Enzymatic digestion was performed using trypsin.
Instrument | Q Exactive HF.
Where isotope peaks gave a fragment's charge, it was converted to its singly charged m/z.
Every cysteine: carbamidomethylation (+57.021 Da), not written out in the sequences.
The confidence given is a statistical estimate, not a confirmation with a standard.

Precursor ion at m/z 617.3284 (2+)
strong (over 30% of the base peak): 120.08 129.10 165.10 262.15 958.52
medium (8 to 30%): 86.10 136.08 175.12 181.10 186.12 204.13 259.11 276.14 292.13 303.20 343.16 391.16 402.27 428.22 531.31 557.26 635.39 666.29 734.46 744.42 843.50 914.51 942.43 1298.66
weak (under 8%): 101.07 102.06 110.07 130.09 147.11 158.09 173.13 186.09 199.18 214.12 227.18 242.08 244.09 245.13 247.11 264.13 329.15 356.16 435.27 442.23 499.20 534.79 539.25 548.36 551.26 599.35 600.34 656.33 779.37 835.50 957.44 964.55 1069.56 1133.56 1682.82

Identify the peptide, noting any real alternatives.
FQDVNVEVVGK
Probability: 99%

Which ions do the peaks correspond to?
immonium F	120.08
y9	958.52
y1-H2O	129.10
y2	204.13
b2	276.14
b3	391.16
y3	303.20
y5	531.31
y7	744.42
y2-H2O	186.12
y4	402.27
internal DVNV	428.22
internal QDV	343.16
b2-NH3	259.11
y8	843.50
internal VNVE	442.23
y10-NH3	1069.56
y1	147.11
y10-H2O(2+)	534.79
internal DVN	329.15
y1-NH3	130.09
immonium Q	101.07
immonium E	102.06